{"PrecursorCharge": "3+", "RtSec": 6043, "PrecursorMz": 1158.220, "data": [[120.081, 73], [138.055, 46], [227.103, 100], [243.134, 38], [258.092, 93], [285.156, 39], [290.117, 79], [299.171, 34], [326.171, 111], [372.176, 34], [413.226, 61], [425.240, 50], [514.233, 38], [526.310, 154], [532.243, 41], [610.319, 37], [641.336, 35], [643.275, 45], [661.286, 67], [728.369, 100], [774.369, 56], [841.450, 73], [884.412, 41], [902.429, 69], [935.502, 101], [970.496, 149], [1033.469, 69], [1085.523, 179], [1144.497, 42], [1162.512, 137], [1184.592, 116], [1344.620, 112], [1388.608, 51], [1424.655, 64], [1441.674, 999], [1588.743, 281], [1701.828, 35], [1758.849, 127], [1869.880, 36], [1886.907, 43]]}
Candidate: TGMLEELQMEPEVVQGLFPC[+57.0215]VDELSDIHTR - confident
Mods: carbamidomethylation on C20; Formula: C149H238N38O51S3; Calculated monoisotopic mass: 3471.6360 Da; Share of listed intensity explained: 96%; Bonds covered: 22 of 29; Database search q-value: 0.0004; Precursor neutral mass: 3471.638 Da
Peak identities:
120.081	imm. F
227.103	internal EP
243.134	internal LE
258.092	internal PC[+57.0215]
285.156	internal VQG
290.117	b3
299.171	internal QGL
326.171	internal PEV
372.176	internal LEE
413.226	y3
425.240	internal PEVV
514.233	b5-18
526.310	y4
532.243	b5
610.319	internal PEVVQG
641.336	y5
643.275	b6-18
661.286	b6
728.369	y6
774.369	b7
841.450	y7
884.412	b8-18
902.429	b8
970.496	y8
1033.469	b9
1085.523	y9
1144.497	b10-18
1162.512	b10
1184.592	y10
1344.620	y11
1388.608	b12
1424.655	y12-17
1441.674	y12
1588.743	y13
1701.828	y14
1758.849	y15
1869.880	y16-17
1886.907	y16

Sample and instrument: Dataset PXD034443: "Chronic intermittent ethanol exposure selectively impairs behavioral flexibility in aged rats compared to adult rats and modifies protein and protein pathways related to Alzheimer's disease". Biological source: Rattus norvegicus. Proteins were proteolysed with trypsin. Instrument | Q Exactive HF.